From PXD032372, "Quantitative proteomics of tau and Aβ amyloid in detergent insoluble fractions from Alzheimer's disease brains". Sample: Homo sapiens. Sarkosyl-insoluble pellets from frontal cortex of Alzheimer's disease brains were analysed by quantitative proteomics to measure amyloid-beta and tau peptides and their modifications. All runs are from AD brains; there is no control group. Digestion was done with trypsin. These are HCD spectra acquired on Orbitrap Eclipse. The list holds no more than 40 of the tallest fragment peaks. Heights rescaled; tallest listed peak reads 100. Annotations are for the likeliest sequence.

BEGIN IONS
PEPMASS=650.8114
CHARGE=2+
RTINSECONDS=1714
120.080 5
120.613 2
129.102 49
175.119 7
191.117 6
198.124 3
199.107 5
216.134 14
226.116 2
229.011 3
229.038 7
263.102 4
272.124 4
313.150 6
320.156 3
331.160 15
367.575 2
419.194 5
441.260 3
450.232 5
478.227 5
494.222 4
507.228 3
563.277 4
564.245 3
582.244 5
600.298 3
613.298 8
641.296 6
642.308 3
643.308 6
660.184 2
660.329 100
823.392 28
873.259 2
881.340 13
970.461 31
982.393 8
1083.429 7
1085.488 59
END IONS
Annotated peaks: imm. F at 120.080 | y1 at 175.119 | b2-H2O at 198.124 | b2-NH3 at 199.107 | b2 at 216.134 | DF internal at 263.102 | b3-H2O at 313.150 | b3 at 331.160 | YPGT internal at 419.194 | a4 at 450.232 | b4 at 478.227 | y5 at 563.277 | a5 at 613.298 | b5 at 641.296 | y6-NH3 at 643.308 | y6 at 660.329 | y7 at 823.392 | y8 at 970.461 | y9 at 1085.488
Best hit: SKDFYPGTTER
Conf.: 99%
Matched intensity: 70%
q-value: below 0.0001
Observed mass: 1299.608 Da